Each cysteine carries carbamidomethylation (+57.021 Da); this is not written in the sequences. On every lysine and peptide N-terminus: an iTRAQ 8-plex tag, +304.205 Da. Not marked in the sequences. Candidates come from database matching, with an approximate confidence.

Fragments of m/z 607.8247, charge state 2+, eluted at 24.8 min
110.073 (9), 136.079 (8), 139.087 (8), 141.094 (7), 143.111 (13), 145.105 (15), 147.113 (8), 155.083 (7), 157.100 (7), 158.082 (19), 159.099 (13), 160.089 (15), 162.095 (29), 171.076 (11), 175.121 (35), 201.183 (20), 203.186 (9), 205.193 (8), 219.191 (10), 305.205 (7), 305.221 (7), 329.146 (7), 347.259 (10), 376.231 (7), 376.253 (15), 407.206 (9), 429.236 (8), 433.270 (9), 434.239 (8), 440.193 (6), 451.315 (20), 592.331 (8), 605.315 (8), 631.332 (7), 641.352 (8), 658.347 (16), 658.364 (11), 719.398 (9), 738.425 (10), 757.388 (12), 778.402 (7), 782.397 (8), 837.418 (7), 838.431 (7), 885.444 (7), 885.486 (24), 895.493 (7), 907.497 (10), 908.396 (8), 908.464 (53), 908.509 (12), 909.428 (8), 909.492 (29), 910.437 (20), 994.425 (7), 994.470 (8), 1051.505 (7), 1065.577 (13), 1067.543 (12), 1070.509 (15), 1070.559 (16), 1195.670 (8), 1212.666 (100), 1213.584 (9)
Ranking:
* QFVEMTR - strong
PTMs: only the fixed ones
Elemental formula: C46[13C]7H87N14[15N]O15S
Precursor mass error: -6.9 ppm
Cleavages seen: 3 of 6
Source protein: Coatomer subunit delta (ARCN1, A0ABI8AC33)
Measured neutral mass: 1213.635 Da
Order not shown by the fragments: F2-E4, M5-T6
Assigned peaks: y(1) at 175.121 | y(3) at 407.206 | b(1) at 433.270 | y(6) at 782.397

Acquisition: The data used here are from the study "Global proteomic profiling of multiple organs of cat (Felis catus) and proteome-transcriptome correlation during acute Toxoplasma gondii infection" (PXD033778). The sample originates from Felis catus. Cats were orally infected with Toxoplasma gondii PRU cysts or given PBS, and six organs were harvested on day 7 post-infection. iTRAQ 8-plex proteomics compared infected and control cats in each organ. The sample: time: 7 days post-infection. Digestion protease: trypsin. The data come from TripleTOF 5600.